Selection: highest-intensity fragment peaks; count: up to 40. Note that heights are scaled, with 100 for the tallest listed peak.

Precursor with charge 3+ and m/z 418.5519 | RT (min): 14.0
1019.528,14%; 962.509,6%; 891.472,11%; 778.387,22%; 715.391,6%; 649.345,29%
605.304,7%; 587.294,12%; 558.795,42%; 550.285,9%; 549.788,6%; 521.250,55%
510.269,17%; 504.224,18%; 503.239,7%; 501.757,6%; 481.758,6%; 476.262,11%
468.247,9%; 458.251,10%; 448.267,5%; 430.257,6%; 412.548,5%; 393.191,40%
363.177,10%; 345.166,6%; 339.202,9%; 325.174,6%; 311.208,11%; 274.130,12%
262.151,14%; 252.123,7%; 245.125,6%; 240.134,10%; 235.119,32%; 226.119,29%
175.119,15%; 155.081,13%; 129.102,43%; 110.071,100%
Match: HPGALEKQMSR - 0.99
PTMs: none
Elemental formula: C52H88N18O16S
Mass error: -0.6 ppm
Intensity explained: 90%
Bond coverage: 10 of 10
Stretches of unproven order: none
Annotation:
1019.528,14% [y9]; 962.509,6% [y8]; 891.472,11% [y7]; 778.387,22% [y6]; 715.391,6% [b7-H2O]; 649.345,29% [y5]
605.304,7% [b6]; 587.294,12% [b6-H2O]; 558.795,42% [y10 2+]; 550.285,9% [y10-NH3 2+]; 549.788,6% [y10-H2O 2+]; 521.250,55% [y4]
510.269,17% [y9 2+]; 504.224,18% [y4-NH3]; 503.239,7% [y4-H2O]; 501.757,6% [y9-NH3 2+]; 481.758,6% [y8 2+]; 476.262,11% [b5]
468.247,9% [int. PGALE]; 458.251,10% [b5-H2O]; 448.267,5% [a5]; 430.257,6% [unassigned]; 412.548,5% [parent-H2O 3+]; 393.191,40% [y3]
363.177,10% [b4]; 345.166,6% [b4-H2O]; 339.202,9% [int. PGAL]; 325.174,6% [y5 2+]; 311.208,11% [unassigned]; 274.130,12% [b3-H2O]
262.151,14% [y2]; 252.123,7% [y4-H2O 2+]; 245.125,6% [y2-NH3]; 240.134,10% [unassigned]; 235.119,32% [b2]; 226.119,29% [int. PGA]
175.119,15% [y1]; 155.081,13% [int. PG]; 129.102,43% [unassigned]; 110.071,100% [immonium H]

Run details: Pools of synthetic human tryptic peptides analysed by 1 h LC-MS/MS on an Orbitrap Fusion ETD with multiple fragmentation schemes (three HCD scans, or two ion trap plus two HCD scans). Recorded for this sample: run type: standard. Fragmented using HCD. Origin: chemical peptide synthesis.